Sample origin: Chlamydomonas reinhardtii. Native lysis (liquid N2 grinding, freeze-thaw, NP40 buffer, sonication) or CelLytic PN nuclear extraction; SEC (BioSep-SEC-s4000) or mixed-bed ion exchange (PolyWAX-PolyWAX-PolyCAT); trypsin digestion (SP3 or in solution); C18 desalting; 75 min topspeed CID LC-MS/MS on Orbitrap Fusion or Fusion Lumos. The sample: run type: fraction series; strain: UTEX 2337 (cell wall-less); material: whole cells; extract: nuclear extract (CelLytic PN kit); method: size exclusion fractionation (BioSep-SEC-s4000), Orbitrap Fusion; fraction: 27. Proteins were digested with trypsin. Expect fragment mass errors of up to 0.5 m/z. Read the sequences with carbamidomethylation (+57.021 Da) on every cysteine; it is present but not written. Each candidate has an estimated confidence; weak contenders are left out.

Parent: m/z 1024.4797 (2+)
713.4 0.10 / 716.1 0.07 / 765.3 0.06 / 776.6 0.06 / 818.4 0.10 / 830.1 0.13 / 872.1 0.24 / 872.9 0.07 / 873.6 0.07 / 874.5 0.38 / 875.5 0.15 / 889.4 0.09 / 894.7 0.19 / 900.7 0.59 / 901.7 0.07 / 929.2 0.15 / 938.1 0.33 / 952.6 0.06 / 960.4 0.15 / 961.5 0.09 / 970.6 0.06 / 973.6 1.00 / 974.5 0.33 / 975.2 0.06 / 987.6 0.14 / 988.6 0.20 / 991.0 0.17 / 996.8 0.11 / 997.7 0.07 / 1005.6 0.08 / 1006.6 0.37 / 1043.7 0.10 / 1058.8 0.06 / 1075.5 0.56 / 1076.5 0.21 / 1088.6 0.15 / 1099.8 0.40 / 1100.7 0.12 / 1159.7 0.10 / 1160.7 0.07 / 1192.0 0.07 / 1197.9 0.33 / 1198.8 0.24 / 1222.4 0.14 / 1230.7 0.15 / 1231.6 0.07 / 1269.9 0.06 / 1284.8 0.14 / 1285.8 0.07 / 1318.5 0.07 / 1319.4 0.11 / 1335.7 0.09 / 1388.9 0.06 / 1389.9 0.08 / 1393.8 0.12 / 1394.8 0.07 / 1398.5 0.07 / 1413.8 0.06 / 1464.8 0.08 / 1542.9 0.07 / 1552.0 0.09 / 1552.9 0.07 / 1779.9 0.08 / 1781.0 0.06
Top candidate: HMDLSAYAADPYPNDLVR (confidence 99%)
Modifications: none; Chemical formula: C90H134N24O29S; Calculated mass: 2046.9469 Da; Intensity explained: 39%; Cleavages seen: 9 of 17; Source protein: Uncharacterized protein (CHLRE_09g396438v5, A0A2K3DEL6); Species: Chlamydomonas reinhardtii; Precursor neutral mass: 2046.945 Da; Order taken from the database: H1-M2, D3-L4, P11-Y12, P13-R18
Peak assignments:
  713.4 y6+
  776.6 y14++
  818.4 b7+
  889.4 b8+
  960.4 b9+
  961.5 b9+ isotope
  973.6 y8+
  974.5 y8+ isotope
  1075.5 b10+
  1076.5 b10+ isotope
  1088.6 y9+
  1159.7 y10+
  1160.7 y10+ isotope
  1230.7 y11+
  1231.6 y11+ isotope
  1335.7 b12+
  1393.8 y12+
  1394.8 y12+ isotope
  1464.8 y13+
  1552.0 y14+
  1552.9 y14+ isotope
  1779.9 y16+
  1781.0 y16+ isotope